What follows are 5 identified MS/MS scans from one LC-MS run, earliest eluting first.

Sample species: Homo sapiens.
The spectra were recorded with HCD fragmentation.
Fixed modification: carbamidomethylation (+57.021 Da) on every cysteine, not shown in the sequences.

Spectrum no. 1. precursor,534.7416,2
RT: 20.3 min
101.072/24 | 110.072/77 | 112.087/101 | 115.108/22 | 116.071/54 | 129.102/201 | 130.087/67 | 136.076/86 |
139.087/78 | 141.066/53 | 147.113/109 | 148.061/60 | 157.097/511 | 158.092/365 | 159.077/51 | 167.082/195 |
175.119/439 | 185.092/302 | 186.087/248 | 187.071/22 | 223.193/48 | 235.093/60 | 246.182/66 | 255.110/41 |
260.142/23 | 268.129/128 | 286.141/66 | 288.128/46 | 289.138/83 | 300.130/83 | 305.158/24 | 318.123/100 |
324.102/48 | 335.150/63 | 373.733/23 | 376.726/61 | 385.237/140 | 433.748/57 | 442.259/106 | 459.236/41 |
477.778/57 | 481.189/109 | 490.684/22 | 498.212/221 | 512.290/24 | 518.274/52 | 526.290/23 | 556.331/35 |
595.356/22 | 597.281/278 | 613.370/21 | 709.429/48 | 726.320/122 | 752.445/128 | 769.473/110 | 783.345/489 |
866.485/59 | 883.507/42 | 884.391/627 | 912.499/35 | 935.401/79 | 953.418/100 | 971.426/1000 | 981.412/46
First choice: PSTGEVYCR (99%)
Molecular formula: C44H69N13O16S | Mass error: -1.8 ppm
Marked peaks: 112.087 is immonium R-NH3, 136.076 is immonium Y, 141.066 is int. TG-H2O, 157.097 is a(2), 158.092 is y(1)-NH3, 159.077 is int. TG, 167.082 is b(2)-H2O, 175.119 is y(1), 185.092 is b(2), 187.071 is int. GE, 268.129 is b(3)-H2O, 286.141 is b(3), 318.123 is y(2)-NH3, 324.102 is int. YC, 335.150 is y(2), 481.189 is y(3)-NH3, 498.212 is y(3), 597.281 is y(4), 726.320 is y(5), 783.345 is y(6), 884.391 is y(7), 953.418 is y(8)-H2O, 971.426 is y(8)

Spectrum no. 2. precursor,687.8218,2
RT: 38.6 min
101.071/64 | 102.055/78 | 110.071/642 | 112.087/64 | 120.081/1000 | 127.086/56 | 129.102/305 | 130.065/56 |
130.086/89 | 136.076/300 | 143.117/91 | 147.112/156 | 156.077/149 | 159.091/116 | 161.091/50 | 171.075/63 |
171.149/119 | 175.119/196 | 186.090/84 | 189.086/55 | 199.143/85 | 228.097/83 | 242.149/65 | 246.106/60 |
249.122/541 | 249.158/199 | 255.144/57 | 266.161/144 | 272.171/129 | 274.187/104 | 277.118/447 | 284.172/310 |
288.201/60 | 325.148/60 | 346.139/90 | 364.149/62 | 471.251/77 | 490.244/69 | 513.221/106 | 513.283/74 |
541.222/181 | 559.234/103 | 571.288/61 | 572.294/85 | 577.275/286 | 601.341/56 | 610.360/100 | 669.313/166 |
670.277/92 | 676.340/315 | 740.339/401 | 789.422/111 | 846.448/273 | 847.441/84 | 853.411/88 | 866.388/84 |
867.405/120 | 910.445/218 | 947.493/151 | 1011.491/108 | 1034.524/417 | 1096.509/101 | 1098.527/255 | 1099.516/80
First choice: FESTGLYSAM(+15.99)PR (99%)
Molecular formula: C60H91N15O20S | Mass error: +0.4 ppm
Marked peaks: 102.055 is immonium E, 112.087 is immonium R-NH3, 120.081 is immonium F, 136.076 is immonium Y, 161.091 is int. ST-CO, 171.075 is int. ST-H2O, 175.119 is y(1), 189.086 is int. ST, 228.097 is int. STG-H2O, 246.106 is int. STG, 249.122 is a(2), 255.144 is y(2)-NH3, 272.171 is y(2), 277.118 is b(2), 346.139 is b(3)-H2O, 364.149 is b(3), 490.244 is y(4), 577.275 is y(5), 676.340 is y(6)-CH4SO, 740.339 is y(6), 789.422 is y(7)-CH4SO, 846.448 is y(8)-CH4SO, 910.445 is y(8), 947.493 is y(9)-CH4SO, 1011.491 is y(9), 1034.524 is y(10)-CH4SO, 1098.527 is y(10)

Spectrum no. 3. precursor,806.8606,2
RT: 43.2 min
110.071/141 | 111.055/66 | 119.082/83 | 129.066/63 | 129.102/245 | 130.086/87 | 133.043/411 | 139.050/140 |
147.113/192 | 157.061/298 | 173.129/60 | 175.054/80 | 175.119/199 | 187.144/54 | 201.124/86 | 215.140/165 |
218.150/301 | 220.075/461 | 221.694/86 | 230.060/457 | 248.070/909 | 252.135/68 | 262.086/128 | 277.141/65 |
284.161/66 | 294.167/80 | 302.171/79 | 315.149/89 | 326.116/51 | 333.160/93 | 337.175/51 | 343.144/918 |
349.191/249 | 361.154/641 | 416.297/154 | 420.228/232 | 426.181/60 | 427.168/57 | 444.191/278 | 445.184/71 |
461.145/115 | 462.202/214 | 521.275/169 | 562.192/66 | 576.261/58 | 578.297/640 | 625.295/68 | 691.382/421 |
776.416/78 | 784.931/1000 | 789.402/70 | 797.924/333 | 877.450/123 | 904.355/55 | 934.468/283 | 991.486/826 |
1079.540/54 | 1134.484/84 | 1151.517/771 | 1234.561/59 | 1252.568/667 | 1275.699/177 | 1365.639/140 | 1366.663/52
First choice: CSLTCGGADIGTAMAK (99%)
Molecular formula: C63H109N19O24S3 | Mass error: +0.7 ppm
Marked peaks: 129.066 is int. GA, 129.102 is y(1)-H2O, 130.086 is y(1)-NH3, 133.043 is a(1), 147.113 is y(1), 187.144 is int. LT-CO, 201.124 is y(2)-NH3, 215.140 is int. LT, 218.150 is y(2), 220.075 is a(2), 230.060 is b(2)-H2O, 248.070 is b(2), 262.086 is int. TC, 284.161 is int. SLT-H2O, 302.171 is int. SLT, 333.160 is a(3), 343.144 is b(3)-H2O, 349.191 is y(3), 361.154 is b(3), 420.228 is y(4), 444.191 is b(4)-H2O, 462.202 is b(4), 521.275 is y(5), 576.261 is y(12)^2+, 578.297 is y(6), 691.382 is y(7), 877.450 is y(9), 934.468 is y(10), 991.486 is y(11), 1134.484 is y(12)-NH3, 1151.517 is y(12), 1234.561 is y(13)-H2O, 1252.568 is y(13), 1365.639 is y(14)

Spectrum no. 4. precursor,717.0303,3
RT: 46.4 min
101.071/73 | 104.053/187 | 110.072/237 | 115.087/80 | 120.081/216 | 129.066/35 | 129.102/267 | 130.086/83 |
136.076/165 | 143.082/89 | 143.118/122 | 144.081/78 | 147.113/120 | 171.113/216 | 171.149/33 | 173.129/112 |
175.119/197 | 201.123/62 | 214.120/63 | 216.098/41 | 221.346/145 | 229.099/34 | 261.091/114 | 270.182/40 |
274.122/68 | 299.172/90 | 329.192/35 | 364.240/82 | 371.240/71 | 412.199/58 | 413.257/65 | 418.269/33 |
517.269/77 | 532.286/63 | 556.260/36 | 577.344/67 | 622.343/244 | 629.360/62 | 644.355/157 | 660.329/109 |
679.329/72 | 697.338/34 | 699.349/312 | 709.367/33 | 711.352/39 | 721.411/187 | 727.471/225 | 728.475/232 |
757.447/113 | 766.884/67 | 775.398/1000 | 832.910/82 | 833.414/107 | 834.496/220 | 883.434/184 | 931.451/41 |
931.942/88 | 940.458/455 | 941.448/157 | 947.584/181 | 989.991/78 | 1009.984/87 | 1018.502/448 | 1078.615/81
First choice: IGVNTDPERSEGHLCLPVR (99%)
Molecular formula: C90H149N29O30S | Mass error: -2.6 ppm
Marked peaks: 110.072 is immonium H, 143.118 is a(2), 171.113 is b(2), 175.119 is y(1), 214.120 is int. VN, 216.098 is int. NT, 270.182 is b(3), 274.122 is int. LC, 371.240 is y(3), 644.355 is y(5), 660.329 is y(17)^3+, 711.352 is precursor-NH3^3+, 766.884 is y(13)-NH3^2+, 775.398 is y(13)^2+, 832.910 is y(14)^2+, 833.414 is y(14)^2+ M+1, 883.434 is y(15)^2+, 931.451 is y(16)-H2O^2+, 931.942 is y(16)-NH3^2+, 940.458 is y(16)^2+, 989.991 is y(17)^2+, 1009.984 is y(18)-NH3^2+, 1018.502 is y(18)^2+
Another precursor seems to contribute: AGNNMLLVGVHGPR, charge 2, m/z 717.89; its peaks: 129.066 is b(2), 329.192 is y(3), 622.343 is y(6), 721.411 is y(7), 834.496 is y(8), 947.584 is y(9), 1078.615 is y(10)

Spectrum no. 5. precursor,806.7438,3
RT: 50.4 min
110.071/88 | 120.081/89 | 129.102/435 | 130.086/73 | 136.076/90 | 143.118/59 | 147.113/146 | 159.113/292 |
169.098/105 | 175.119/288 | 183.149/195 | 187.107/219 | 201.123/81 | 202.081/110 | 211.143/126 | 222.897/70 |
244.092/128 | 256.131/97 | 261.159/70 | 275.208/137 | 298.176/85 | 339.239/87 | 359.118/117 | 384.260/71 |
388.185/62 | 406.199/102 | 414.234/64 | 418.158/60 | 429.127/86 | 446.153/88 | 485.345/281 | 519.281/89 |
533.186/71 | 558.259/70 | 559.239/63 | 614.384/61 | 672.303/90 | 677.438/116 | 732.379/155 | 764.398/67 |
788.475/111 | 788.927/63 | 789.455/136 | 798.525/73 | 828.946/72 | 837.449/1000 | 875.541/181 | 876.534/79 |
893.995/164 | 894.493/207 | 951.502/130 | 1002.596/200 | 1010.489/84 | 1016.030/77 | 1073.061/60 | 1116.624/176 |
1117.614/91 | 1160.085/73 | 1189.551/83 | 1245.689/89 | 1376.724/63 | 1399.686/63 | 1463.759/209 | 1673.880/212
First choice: VSSNEDLPISMENPYKEPLKK (99%)
Molecular formula: C106H172N26O36S | Mass error: -2.2 ppm
Marked peaks: 129.102 is y(1)-H2O, 130.086 is y(1)-NH3, 136.076 is immonium Y, 147.113 is y(1), 159.113 is a(2), 169.098 is b(2)-H2O, 183.149 is int. LP-CO, 187.107 is b(2), 201.123 is int. IS, 202.081 is int. SN, 211.143 is int. LP, 244.092 is int. NE, 256.131 is b(3)-H2O, 275.208 is y(2), 298.176 is int. PIS, 339.239 is int. PLK, 359.118 is int. NED, 388.185 is b(4), 418.158 is int. SSNE, 446.153 is int. SNED, 485.345 is y(4), 558.259 is int. PISME, 614.384 is y(5), 672.303 is int. PISMEN, 732.379 is y(12)^2+, 788.927 is y(13)^2+, 828.946 is y(14)-NH3^2+, 837.449 is y(14)^2+, 893.995 is y(15)^2+, 894.493 is y(15)^2+ M+1, 951.502 is y(16)^2+, 1002.596 is y(8), 1016.030 is y(17)^2+, 1073.061 is y(18)^2+, 1116.624 is y(9), 1160.085 is y(20)^2+, 1245.689 is y(10), 1376.724 is y(11), 1463.759 is y(12), 1673.880 is y(14)